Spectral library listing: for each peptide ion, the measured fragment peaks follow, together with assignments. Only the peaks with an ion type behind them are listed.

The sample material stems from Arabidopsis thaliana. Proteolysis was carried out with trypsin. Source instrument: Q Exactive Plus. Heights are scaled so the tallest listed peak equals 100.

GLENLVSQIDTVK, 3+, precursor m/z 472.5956
101.070 13 immonium Q
102.055 12 immonium E
129.102 37 y1-H2O
130.086 21 y1-NH3
143.117 100 a2
147.111 36 y1
171.111 32 b2
300.153 13 b3
347.230 17 y3
357.176 14 internal LEN
397.171 10 b4-NH3
414.196 18 b4
462.251 34 y4
510.262 14 b5-NH3
527.283 26 b5
575.331 45 y5
686.372 9 y6-NH3
703.401 12 y6
790.426 72 y7
889.481 11 y8
Chance of being right: 99%

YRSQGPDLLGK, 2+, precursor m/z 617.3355
101.071 9 immonium Q
129.102 94 y1-H2O
130.086 29 y1-NH3
136.075 35 immonium Y
147.113 63 y1
186.122 24 y2-H2O
187.106 9 y2-NH3
204.133 100 y2
303.141 8 b2-NH3
317.217 25 y3
320.169 12 b2
402.681 7 b7++
430.303 20 y4
535.262 7 b4
608.811 8 prec-NH3++
804.361 72 b7
917.438 43 b8
1030.541 41 b9
1087.561 18 b10
Chance of being right: 99%

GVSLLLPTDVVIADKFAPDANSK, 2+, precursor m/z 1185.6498
129.102 14 a2
157.097 9 b2
201.122 11 internal SL
226.118 13 b3-H2O
227.173 11 internal LL
244.128 25 b3
296.198 12 internal SLL-H2O
314.135 10 internal PTD
314.208 20 internal SLL
329.218 13 a4
339.202 53 b4-H2O
348.188 9 y3
357.210 51 b4
413.199 14 internal PTDV
419.224 21 y4
442.297 46 a5
452.284 35 b5-H2O
470.295 89 b5
512.267 18 internal PTDVV
555.382 31 a6
565.372 24 b6-H2O
583.376 33 b6
625.356 14 internal PTDVVI
631.302 52 y6
702.342 20 y7
849.396 13 y8
894.462 34 y17++
951.011 12 y18++
977.503 24 y9
1092.539 12 y10
1163.581 22 y11
1276.666 18 y12
1375.722 17 y13
1474.770 9 y14
1769.874 8 y17-H2O
1770.924 10 y17-NH3
1787.888 100 y17
1900.986 13 y18
Chance of being right: 99%

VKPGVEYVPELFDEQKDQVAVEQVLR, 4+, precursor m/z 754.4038
101.071 13 immonium Q
102.055 17 immonium E
120.080 70 immonium F
136.075 38 immonium Y
143.118 31 internal VA-CO
171.111 14 internal VA
175.119 49 y1
199.108 16 internal PE-CO
201.122 32 internal VE-CO
211.143 26 b2-NH3
227.102 52 internal PE
228.171 22 b2
229.119 14 internal VE
254.148 18 internal PGV
288.201 21 y2
340.182 25 internal PEL
383.190 27 internal PGVE
387.270 22 y3
515.326 52 y4
644.367 96 y5
743.435 82 y6
771.407 11 y13++
773.425 35 b7
814.469 100 y7
828.921 30 y14++
872.497 57 b8
902.460 32 y15++
913.548 16 y8
959.015 14 y16++
1051.533 20 b18++
1072.042 32 y18++
1098.592 26 b10
1138.615 16 y10-H2O
1156.614 16 y10
1211.677 16 b11
Chance of being right: 99%

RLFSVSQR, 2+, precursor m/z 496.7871
101.071 11 immonium Q
112.088 15 immonium R-NH3
120.080 36 immonium F
157.108 19 y1-H2O
158.092 18 y1-NH3
175.119 100 y1
487.779 15 prec-H2O++
488.277 69 prec-NH3++
603.365 17 b5
690.403 10 b6
723.372 16 y6
818.449 14 b7
836.465 22 y7
Chance of being right: 99%

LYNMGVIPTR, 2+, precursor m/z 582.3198
136.076 100 immonium Y
175.119 46 y1
249.158 63 a2
277.154 22 b2
356.188 9 y3-NH3
373.222 32 y3
391.197 23 b3
486.304 21 y4
585.372 10 y5
642.387 65 y6
773.425 30 y7
887.476 59 y8
1050.532 9 y9
Chance of being right: 99%